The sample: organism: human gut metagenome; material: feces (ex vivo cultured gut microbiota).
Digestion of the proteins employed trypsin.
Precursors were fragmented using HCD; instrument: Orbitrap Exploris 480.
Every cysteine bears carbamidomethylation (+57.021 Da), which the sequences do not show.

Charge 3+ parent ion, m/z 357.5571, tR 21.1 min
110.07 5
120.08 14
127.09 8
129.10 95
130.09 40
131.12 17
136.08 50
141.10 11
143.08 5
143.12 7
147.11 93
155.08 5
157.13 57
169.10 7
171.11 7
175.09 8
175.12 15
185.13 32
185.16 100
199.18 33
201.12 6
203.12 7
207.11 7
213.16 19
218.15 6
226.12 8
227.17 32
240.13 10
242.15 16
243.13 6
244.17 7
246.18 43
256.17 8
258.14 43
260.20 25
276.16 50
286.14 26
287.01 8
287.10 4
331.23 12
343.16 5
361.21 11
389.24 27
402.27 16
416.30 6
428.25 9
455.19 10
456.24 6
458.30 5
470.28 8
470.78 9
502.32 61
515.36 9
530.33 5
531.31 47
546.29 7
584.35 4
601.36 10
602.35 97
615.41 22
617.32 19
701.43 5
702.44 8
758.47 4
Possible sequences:
1. LQADKIAALK | 0.99
Formula: C48H87N13O14; Theoretical neutral mass: 1069.6495 Da; Precursor mass error: -0.1 ppm; Backbone bonds with an ion: 7 of 9; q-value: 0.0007; Observed mass: 1069.649 Da; Stretches of unproven order: L1-Q2, D4-K5
Matched peaks:
129.10  y(1)-H2O
147.11  y(1)
130.09  y(1)-NH3
260.20  y(2)
242.15  b(2)
402.27  y(4)
331.23  y(3)
470.78  y(9)-NH3++
515.36  y(5)
470.28  y(9)-H2O++
758.47  y(7)